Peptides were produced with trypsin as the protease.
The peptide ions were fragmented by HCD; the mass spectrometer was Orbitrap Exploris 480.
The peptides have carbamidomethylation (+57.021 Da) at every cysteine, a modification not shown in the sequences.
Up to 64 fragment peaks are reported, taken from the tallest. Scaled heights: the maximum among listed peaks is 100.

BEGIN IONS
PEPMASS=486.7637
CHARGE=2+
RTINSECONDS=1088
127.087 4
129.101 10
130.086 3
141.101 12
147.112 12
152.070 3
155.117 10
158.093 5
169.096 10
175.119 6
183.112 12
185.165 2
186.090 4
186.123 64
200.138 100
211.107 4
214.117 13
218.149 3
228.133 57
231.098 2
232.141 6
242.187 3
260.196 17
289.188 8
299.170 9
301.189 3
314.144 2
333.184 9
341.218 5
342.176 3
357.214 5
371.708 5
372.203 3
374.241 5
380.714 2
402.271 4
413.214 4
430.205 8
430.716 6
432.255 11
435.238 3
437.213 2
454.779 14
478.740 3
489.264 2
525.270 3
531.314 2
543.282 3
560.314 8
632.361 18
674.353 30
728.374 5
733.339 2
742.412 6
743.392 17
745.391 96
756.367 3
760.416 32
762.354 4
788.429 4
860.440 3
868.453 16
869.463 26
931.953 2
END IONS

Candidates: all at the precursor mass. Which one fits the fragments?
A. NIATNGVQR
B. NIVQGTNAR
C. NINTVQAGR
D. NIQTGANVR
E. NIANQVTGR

Choice E (NIANQVTGR).

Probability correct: 0.99
Identified fragments: 158.093 -> y1-NH3 | 175.119 -> y1 | 200.138 -> a2 | 211.107 -> b2-NH3 | 228.133 -> b2 | 232.141 -> y2 | 299.170 -> b3 | 314.144 -> int(ANQ) | 333.184 -> y3 | 342.176 -> int(NQV) | 413.214 -> b4 | 432.255 -> y4 | 543.282 -> y5-NH3 | 560.314 -> y5 | 674.353 -> y6 | 728.374 -> y7-NH3 | 745.391 -> y7